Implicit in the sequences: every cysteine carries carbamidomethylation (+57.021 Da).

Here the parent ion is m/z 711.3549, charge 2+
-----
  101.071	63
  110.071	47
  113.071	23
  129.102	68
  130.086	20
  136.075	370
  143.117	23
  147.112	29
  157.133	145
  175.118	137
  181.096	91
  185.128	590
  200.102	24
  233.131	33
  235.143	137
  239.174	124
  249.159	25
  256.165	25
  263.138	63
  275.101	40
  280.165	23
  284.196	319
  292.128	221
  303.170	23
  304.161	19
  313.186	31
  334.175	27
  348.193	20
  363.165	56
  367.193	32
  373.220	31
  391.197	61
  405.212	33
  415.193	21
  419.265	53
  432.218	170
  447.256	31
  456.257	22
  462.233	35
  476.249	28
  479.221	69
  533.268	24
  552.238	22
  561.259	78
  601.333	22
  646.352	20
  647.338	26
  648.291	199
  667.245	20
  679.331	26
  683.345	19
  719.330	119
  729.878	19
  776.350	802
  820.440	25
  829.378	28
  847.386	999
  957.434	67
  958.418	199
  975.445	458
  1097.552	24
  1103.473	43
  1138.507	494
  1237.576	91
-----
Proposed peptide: LAVYQAGASEGAER 0.99
Modifications: none | Backbone bonds with an ion: 11 of 13 | Measured neutral mass: 1420.695 Da
Peak annotations: {"y_1": 175.12, "y_2": 304.16, "y_4": 432.22, "y_5": 561.26, "y_6": 648.29, "y_7": 719.33, "y_8": 776.35, "y_9": 847.39, "y_10": 975.45, "y_11": 1138.51, "y_12": 1237.58, "b_2": 185.13, "b_3": 284.20, "b_4": 447.26, "b_6": 646.35, "y_4-NH3": 415.19, "y_9-H2O": 829.38, "y_10-H2O": 957.43, "y_10-NH3": 958.42, "y_10-H2O++": 479.22, "a_2": 157.13, "a_4": 419.27, "internal QA": 200.10, "internal VY-CO": 235.14, "internal VY": 263.14, "internal YQ": 292.13, "internal AVY": 334.18, "internal YQA": 363.17, "internal VYQ": 391.20, "internal AVYQ": 462.23, "imm(Q)": 101.07, "imm(Y)": 136.08}

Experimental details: The protease used was trypsin.